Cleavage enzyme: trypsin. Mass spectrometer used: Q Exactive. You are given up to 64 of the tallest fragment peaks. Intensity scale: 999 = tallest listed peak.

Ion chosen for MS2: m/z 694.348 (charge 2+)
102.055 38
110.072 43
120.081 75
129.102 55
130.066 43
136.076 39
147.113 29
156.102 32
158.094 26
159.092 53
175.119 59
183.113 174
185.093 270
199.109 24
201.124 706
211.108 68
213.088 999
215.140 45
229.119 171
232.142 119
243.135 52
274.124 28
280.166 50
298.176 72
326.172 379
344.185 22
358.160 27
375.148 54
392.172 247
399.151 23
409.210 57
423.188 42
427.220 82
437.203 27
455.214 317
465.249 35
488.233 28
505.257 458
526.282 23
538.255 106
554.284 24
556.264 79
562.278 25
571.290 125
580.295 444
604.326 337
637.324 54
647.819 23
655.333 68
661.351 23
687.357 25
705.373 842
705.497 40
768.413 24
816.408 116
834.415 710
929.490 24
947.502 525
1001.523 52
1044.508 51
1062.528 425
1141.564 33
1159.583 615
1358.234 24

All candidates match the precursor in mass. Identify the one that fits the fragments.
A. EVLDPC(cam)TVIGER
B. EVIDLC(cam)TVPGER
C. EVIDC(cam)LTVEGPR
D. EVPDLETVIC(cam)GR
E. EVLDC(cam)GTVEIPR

D
Match counts for b and y ions: 6 for A, 4 for B, 4 for C, 14 for D and 4 for E.

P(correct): 0.99
Fragment annotation:
102.055: a1
158.094: y1-NH3
175.119: y1
185.093: int. PD-CO
201.124: a2
211.108: b2-H2O
213.088: int. PD
215.140: int. LE-CO
229.119: b2
232.142: y2
243.135: int. LE
274.124: int. IC(cam)
298.176: a3
326.172: b3
344.185: y6-H2O^2
358.160: int. DLE
375.148: y3-NH3
392.172: y3
423.188: b4-H2O
455.214: int. PDLE
465.249: y8-H2O^2
488.233: y4-NH3
505.257: y4
554.284: b5
556.264: int. PDLET
571.290: y10-H2O^2
580.295: y10^2
604.326: y5
655.333: int. PDLETV
687.357: y6-H2O
705.373: y6
816.408: y7-H2O
834.415: y7
929.490: y8-H2O
947.502: y8
1062.528: y9
1141.564: y10-H2O
1159.583: y10